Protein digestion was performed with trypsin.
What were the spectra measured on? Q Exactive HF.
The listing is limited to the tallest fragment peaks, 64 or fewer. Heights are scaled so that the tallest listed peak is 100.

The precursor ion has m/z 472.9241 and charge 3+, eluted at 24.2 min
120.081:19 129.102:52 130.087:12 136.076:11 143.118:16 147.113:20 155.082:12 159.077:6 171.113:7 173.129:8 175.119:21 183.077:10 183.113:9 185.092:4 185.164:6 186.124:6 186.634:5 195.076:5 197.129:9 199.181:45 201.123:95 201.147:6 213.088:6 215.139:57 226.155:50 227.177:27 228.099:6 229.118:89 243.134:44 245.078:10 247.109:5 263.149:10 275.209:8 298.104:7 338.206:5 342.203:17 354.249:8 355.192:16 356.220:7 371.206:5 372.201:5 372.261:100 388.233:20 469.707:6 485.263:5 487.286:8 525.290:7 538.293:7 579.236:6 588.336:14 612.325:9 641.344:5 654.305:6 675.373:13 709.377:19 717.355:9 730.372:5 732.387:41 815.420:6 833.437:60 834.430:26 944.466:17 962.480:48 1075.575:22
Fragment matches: nothing assigned
Best match: unidentified
Measured neutral mass: 1415.750 Da